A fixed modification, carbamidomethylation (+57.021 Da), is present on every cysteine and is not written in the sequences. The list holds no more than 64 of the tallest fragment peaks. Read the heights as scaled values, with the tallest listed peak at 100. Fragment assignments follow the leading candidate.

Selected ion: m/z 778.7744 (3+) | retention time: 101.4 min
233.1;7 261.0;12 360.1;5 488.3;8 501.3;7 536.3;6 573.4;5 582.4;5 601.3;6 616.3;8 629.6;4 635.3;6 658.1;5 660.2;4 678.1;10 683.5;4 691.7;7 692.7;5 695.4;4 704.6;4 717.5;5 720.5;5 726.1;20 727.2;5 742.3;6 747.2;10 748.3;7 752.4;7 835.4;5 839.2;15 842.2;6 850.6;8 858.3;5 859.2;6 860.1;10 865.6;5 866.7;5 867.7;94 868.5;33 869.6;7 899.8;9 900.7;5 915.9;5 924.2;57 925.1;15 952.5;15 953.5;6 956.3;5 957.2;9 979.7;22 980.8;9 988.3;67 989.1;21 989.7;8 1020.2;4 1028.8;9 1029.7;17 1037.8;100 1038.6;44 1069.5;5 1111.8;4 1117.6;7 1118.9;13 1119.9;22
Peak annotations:
536.3  y4
752.4  y6 +SE
865.6  y7 +L
952.5  y8 +S
726.1  y12++
839.2  y14++ +LI
867.7  y15++ +G
924.2  y16++ +L
988.3  y17++ +Q
1037.8  y18++ +V
261.0  b2 +PY
360.1  b3 +V
488.3  b4 +Q
601.3  b5 +L
635.3  b11++
835.4  b15++
899.8  b16++ +E
1028.8  y18-H2O++
233.1  a2
953.5  y8 isotope
Candidate: PYVQLGLIRDNLSLSEIIYK
Est. probability: 99%
Mods: none; Elemental formula: C108H176N26O31; Calculated mass: 2333.2995 Da; Precursor error: +0.8 ppm; Explained intensity: 53%; Backbone bonds with an ion: 12 of 19; Protein: PB1 domain-containing protein (mhp683, Q5ZZM4); Position in protein: 350-369; Precursor neutral mass: 2333.301 Da

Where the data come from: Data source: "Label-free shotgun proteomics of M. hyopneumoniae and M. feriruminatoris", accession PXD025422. Organisms in this study: Mesomycoplasma hyopneumoniae 232 and Mycoplasma feriruminatoris. Recorded for this sample: strain: 232; material: cells; medium: Hayflick medium without glucose with 0.5% sodium pyruvate; time: 48 h growth. Proteins were cut into peptides with trypsin. Mass spectrometer: LTQ Orbitrap Velos. Fragmentation method: CID. Low-resolution MS/MS; allow 0.5 m/z on fragment masses.